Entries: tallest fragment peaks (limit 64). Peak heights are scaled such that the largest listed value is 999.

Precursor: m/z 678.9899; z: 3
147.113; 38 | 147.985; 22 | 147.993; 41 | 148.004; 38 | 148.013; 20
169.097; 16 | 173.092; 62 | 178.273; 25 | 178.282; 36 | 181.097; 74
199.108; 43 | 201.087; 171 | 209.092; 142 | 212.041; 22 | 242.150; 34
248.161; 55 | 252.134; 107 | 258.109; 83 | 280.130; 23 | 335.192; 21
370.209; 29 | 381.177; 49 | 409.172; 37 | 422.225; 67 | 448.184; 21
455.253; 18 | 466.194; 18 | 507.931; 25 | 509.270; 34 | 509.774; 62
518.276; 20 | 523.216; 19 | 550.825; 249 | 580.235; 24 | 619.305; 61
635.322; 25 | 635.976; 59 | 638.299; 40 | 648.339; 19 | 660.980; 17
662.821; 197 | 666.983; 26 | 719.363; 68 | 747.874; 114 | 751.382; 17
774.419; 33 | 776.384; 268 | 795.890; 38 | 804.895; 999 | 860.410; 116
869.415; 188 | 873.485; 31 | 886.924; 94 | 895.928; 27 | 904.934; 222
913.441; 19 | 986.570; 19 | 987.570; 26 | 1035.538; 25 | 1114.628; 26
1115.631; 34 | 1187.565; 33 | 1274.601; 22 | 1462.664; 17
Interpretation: EPAEGGGLSSDRQLSESSTK
Confidence in the match: confident
PTMs: none
Formula: C81H135N25O36
Theoretical neutral mass: 2033.9502 Da
Backbone bonds with an ion: 16 of 19
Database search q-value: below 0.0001
Protein match: Rab11 family-interacting protein 1 (RAB11FIP1, Q6WKZ4)
Protein positions: 368-387
Stretches of unproven order: S10-D11, R12-Q13, S15-E16
Assignments: 147.113 y1; 169.097 internal-PA; 173.092 internal-AE-CO; 199.108 a2; 201.087 internal-AE; 209.092 b2-H2O; 242.150 internal-QL; 248.161 y2; 258.109 internal-AEG; 280.130 b3-H2O; 335.192 y3; 409.172 b4-H2O; 422.225 y4; 466.194 b5-H2O; 509.270 y9-H2O^2; 518.276 y9^2; 523.216 b6-H2O; 580.235 b7-H2O; 619.305 y11^2; 635.976 y19^3; 638.299 y6; 662.821 y12^2; 719.363 y13^2; 747.874 y14^2; 751.382 y7; 776.384 y15^2; 795.890 y16-H2O^2; 804.895 y16^2; 860.410 y17-H2O^2; 869.415 y17^2; 895.928 y18-H2O^2; 904.934 y18^2; 1035.538 y9

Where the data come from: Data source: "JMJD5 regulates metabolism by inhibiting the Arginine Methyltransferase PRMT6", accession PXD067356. Organisms in this study: Homo sapiens and Mus musculus. Recorded for this sample: genotype: JMJD5 catalytically dead mutant. Cleaved with trypsin. MS/MS on Orbitrap Fusion Lumos, fragmentation by HCD.